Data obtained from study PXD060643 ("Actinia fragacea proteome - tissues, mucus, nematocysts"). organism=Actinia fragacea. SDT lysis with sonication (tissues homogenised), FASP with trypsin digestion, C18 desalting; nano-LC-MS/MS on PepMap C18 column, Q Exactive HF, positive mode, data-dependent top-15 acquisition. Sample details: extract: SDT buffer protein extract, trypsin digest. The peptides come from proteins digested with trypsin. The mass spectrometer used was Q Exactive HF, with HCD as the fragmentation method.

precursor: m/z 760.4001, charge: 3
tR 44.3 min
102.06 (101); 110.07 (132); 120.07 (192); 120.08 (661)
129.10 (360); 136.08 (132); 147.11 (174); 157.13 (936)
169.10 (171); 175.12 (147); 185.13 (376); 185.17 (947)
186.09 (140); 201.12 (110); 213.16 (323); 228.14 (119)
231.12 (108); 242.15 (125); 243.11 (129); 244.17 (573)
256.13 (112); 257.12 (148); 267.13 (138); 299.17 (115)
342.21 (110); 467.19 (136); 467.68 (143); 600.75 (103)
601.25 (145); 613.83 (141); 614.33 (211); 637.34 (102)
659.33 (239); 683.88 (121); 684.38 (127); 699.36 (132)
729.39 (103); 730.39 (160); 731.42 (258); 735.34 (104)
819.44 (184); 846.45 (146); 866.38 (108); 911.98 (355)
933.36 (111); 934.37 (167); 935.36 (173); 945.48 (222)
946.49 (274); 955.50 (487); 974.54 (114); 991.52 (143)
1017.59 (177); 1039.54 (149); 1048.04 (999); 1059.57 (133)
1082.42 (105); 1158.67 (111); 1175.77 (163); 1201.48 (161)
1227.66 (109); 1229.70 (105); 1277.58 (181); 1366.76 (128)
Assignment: ALGGASGQDGVHAALKDGIILC[+57.0215]R 0.90
PTMs: carbamidomethylation on C22
Monoisotopic mass: 2278.1852 Da
Mass error: -2.9 ppm
From protein: Transgelin (LOC116290234, A0A6P8HBT5)
Precursor neutral mass: 2278.178 Da
Peaks accounted for: {"H immonium": 110.07, "a2": 157.13, "y1": 175.12, "b2": 185.13, "internal GGA": 186.09, "internal LGG": 228.14, "b3": 242.15, "b4": 299.17, "y12^2": 683.88, "y12^2 iso1": 684.38, "y6": 731.42, "y15^2": 819.44, "y7": 846.45, "y17^2": 911.98, "y18-18^2": 946.49, "y18^2": 955.50, "y8": 974.54, "y21^2": 1048.04, "y10": 1158.67, "y11": 1229.70, "y12": 1366.76}